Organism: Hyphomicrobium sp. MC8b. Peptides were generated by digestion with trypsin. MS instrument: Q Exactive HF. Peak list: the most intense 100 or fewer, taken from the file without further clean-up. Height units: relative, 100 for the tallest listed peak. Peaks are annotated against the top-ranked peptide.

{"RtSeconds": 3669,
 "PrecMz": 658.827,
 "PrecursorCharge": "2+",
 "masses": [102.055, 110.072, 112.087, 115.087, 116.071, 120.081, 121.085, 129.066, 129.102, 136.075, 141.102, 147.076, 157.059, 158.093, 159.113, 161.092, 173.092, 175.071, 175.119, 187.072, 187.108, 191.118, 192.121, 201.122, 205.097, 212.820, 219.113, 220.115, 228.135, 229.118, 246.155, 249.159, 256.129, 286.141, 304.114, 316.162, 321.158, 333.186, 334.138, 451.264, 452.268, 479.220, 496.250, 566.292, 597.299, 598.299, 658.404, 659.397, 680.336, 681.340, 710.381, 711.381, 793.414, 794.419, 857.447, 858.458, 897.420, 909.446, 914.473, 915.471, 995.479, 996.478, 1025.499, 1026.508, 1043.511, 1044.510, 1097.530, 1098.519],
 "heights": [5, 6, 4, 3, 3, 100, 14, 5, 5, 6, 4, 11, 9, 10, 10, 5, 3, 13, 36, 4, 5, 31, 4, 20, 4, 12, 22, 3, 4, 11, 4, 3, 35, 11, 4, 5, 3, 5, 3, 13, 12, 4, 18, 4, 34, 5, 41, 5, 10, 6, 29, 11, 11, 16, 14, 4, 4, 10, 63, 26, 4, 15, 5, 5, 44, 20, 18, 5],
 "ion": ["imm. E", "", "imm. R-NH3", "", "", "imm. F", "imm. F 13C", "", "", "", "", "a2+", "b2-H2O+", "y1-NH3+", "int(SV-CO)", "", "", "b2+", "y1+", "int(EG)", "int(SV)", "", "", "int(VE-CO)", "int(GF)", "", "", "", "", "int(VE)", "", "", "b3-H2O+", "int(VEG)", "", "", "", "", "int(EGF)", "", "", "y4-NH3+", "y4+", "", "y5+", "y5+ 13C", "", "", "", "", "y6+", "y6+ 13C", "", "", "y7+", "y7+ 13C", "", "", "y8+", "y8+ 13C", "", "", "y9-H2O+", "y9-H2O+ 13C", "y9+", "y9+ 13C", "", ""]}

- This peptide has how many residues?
  It has 12 residues.

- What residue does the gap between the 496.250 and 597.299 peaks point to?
  Gap: 101.049 | Match: threonine (T) | Residue mass: 101.048

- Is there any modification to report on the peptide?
  The answer is no.

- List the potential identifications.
  SSVEGFLTFSSR, 0.99
Probably co-isolated: FATSDLNDLYR, 2+, precursor 657.82. Ions: 219.113 = b2+, 451.264 = y3+, 566.292 = y4+, 680.336 = y5+, 793.414 = y6+, 995.479 = y8+